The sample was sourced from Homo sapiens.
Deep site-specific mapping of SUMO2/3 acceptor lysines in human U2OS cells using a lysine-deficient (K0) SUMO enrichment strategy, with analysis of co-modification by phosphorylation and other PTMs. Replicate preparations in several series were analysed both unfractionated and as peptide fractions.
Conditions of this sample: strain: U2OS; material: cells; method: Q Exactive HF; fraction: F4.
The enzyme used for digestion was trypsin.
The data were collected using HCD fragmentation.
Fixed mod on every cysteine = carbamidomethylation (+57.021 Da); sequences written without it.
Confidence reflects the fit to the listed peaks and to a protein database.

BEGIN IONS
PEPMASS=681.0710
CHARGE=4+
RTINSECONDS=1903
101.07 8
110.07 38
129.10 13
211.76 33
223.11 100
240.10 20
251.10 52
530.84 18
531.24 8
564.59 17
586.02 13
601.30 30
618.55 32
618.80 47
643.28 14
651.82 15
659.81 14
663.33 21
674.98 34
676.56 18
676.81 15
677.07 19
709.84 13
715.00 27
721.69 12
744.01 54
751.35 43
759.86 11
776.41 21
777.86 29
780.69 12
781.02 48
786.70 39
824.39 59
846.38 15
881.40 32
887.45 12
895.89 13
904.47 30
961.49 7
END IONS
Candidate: SYLQSHQSVHSGERPYICEVCGK, probability 90%
Modifications: only the fixed ones; Chemical formula: C115H177N35O38S2; Monoisotopic mass: 2720.2435 Da; Error: +4.2 ppm; Share of listed intensity explained: 55%; Bond coverage: 6 of 22; Protein match: Zinc finger protein 112 (ZNF112, Q9UJU3); Observed mass: 2720.255 Da
Matched peaks: a2 = 223.11, y21 3+ = 824.39, y19 3+ = 744.01, b2 = 251.10, b11-H2O 2+ = 618.80, b20 3+ = 786.70, immonium H = 110.07, y21 4+ = 618.55, y13 2+ = 777.86, y18 3+ = 715.00, precursor-NH3 4+ M+1 = 677.07, precursor-H2O 4+ = 676.56, y14 3+ = 564.59, y14 2+ = 846.38, precursor-NH3 4+ = 676.81, y1-H2O = 129.10, immonium Q = 101.07